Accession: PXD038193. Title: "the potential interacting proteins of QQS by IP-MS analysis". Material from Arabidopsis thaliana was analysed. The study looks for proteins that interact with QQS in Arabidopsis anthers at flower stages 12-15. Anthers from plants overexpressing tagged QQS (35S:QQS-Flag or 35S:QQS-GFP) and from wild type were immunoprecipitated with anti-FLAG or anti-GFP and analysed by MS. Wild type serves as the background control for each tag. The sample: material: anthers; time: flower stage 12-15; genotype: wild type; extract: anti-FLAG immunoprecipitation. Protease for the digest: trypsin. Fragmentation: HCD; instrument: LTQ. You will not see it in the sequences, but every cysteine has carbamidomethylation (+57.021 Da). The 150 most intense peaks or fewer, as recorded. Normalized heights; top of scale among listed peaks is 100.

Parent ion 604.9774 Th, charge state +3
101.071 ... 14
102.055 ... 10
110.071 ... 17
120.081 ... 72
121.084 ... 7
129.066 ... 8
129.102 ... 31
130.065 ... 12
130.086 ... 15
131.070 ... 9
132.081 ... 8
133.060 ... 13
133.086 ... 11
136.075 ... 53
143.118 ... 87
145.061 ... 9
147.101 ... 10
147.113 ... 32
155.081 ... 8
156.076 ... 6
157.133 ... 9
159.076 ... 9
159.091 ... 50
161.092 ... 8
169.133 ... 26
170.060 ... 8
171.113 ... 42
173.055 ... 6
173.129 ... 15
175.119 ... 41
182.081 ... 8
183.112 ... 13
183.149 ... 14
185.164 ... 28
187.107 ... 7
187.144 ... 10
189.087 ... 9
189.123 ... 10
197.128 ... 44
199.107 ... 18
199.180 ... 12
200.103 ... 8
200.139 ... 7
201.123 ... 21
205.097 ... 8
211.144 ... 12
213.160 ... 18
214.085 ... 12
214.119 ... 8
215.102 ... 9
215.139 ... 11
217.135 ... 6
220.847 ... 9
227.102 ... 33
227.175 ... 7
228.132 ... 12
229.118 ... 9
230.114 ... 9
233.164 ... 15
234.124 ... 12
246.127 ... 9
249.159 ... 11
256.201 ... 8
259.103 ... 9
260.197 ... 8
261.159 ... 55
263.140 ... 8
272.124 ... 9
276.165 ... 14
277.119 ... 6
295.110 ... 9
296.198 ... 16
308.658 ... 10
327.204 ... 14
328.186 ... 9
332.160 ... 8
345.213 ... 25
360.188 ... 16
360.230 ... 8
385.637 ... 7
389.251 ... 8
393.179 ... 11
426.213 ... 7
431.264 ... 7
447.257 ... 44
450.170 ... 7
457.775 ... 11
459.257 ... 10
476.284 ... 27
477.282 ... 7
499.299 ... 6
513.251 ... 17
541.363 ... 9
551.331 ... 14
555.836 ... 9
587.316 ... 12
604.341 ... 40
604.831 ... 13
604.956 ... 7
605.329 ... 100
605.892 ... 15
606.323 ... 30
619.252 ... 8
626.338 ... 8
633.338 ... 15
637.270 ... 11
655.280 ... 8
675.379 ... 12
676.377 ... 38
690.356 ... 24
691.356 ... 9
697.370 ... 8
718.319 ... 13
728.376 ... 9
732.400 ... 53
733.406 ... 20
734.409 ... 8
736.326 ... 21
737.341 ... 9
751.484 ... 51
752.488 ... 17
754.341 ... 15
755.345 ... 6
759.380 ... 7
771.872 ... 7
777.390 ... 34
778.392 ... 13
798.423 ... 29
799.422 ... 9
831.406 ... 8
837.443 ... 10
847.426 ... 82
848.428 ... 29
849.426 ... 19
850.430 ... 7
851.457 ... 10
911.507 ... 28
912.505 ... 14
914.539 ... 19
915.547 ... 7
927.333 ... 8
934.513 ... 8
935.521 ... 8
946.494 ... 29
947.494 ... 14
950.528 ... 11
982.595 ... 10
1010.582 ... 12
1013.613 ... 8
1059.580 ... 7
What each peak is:
101.071	Imm-Q
120.081	Imm-F
121.084	Imm-F isotope
175.119	y1
272.124	internal VDG
276.165	y2
295.110	b2
328.186	internal LVD
332.160	b3-CH4SO
389.251	y3
459.257	y4-NH3
476.284	y4
587.316	y5-NH3
637.270	b6-H2O
655.280	b6
675.379	y6
732.400	y7
733.406	y7 isotope
734.409	y7 2nd isotope
736.326	b7-H2O
754.341	b7
755.345	b7 isotope
847.426	y8
848.428	y8 isotope
849.426	y8 2nd isotope
850.430	y8 3rd isotope
946.494	y9
947.494	y9 isotope
1059.580	y10
Candidate: FM(ox)TGTTVLVDGAQSLTR
Assignment confidence: firm
Mods: oxidation on M2; Stretches of unproven order: F1-M2, T3-T6, A12-Q13